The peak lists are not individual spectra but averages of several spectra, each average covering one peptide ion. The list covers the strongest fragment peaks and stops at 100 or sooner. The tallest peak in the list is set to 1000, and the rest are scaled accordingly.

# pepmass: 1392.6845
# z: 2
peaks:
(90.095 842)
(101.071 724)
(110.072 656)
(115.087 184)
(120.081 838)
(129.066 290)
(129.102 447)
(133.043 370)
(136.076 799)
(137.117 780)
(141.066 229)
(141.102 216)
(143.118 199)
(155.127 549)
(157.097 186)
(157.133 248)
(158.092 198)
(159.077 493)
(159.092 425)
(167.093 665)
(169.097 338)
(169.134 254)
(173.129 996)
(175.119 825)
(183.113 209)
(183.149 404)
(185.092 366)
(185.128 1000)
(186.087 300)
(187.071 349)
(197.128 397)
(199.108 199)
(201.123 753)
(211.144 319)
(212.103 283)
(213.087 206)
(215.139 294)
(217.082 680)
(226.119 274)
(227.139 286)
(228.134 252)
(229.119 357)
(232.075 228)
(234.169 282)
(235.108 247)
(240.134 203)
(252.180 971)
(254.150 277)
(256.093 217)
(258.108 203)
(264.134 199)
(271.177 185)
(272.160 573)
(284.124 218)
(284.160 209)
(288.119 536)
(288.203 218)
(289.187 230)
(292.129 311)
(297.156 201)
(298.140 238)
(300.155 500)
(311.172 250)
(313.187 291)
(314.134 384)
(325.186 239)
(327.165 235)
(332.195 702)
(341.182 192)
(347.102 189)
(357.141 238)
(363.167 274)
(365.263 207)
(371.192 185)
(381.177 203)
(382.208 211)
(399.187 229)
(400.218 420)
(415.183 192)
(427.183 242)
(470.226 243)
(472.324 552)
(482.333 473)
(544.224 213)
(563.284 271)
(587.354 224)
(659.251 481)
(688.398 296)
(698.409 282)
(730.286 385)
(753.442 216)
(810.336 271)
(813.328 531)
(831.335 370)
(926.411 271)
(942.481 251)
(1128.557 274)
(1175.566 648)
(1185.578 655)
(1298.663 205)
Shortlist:
1. SALQYAASVAGLM(cam)ITT(cam)EC(cam)MVTDLPK (40%)
2. SALQYAASVAGLMITT(cam)EC(cam)M(cam)VTDLPK (20%)
Localization is not certain.
Assigned peaks for the leading candidate: b2 159.077, b3 272.160, b4 400.218, b5 563.284, y1-H2O 129.102, y2-NH3 227.139, b2-H2O 141.066, b3-H2O 254.150, b4-H2O 382.208, imm. Q 101.071, imm. C(cam) 133.043, imm. Y 136.076

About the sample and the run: Species of origin: Escherichia coli. The peptide ions were fragmented by HCD.